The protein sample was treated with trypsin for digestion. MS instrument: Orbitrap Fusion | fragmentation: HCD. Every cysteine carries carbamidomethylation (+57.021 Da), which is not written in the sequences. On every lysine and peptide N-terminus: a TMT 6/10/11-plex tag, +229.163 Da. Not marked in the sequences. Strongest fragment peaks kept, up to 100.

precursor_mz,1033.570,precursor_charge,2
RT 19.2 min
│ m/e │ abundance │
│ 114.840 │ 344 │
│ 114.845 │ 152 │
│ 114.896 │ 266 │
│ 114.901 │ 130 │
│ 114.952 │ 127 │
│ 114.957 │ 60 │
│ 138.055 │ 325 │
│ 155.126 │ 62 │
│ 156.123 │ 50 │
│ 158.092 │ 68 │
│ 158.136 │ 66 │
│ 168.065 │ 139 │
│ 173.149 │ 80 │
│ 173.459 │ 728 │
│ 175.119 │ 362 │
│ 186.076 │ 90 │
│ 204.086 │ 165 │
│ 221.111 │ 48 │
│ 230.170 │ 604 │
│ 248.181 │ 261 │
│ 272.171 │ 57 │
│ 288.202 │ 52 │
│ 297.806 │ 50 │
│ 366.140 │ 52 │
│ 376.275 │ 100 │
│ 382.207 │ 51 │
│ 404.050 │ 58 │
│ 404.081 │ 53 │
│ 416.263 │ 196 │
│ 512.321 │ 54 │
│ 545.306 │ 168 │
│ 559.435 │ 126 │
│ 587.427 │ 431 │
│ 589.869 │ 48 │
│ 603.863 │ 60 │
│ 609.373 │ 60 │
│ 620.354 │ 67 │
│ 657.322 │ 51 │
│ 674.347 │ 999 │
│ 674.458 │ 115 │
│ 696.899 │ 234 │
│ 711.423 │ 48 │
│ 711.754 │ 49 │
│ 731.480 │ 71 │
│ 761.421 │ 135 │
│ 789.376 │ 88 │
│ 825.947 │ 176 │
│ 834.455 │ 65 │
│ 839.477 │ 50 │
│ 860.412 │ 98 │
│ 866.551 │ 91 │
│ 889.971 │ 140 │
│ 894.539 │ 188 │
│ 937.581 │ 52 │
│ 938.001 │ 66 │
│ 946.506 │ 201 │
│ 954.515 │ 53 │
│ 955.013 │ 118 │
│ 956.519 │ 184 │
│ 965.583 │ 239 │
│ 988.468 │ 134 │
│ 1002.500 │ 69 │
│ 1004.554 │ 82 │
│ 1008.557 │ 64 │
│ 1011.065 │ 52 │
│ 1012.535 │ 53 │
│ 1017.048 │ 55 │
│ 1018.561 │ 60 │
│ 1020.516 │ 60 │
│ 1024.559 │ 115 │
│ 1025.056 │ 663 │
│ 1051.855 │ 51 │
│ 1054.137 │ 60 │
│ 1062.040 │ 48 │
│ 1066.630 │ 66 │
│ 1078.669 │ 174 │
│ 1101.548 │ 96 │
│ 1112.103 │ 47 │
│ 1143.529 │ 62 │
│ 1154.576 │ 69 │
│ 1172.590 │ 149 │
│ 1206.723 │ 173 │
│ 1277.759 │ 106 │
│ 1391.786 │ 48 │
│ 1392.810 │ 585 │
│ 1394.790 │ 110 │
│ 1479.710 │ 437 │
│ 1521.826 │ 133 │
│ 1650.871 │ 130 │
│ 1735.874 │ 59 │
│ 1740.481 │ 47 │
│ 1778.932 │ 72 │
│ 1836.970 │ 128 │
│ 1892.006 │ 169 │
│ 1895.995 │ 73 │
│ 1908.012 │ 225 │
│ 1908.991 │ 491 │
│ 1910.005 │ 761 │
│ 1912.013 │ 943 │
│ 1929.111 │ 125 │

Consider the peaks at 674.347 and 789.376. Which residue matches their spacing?
The spacing of 115.029 matches aspartate (D), whose residue mass is 115.027.

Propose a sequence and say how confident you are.
KSGYAIQADEEQLR
Certainty: near certain, 99%

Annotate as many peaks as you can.
158.092 y1-NH3+, 175.119 y1+, 230.170 cleaved tag, 288.202 y2+, 416.263 y3+, 545.306 y4+, 559.435 a1+, 587.427 b1+, 603.863 b7++, 657.322 y5-NH3+, 674.347 y5+, 674.458 b2+, 696.899 b9++, 731.480 b3+, 761.421 b10++, 789.376 y6+, 825.947 b11++, 860.412 y7+, 866.551 a4+, 889.971 b12++, 894.539 b4+, 937.581 a5+, 938.001 b13-NH3++, 946.506 b13++, 965.583 b5+, 988.468 y8+, 1024.559 precursor-H2O++, 1025.056 precursor-NH3++, 1078.669 b6+, 1101.548 y9+, 1154.576 y10-H2O+, 1172.590 y10+, 1206.723 b7+, 1277.759 b8+, 1479.710 y13+, 1521.826 b10+, 1650.871 b11+, 1778.932 b12+, 1892.006 b13+

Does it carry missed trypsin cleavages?
The enzyme failed to cut after K1, giving a count of 1.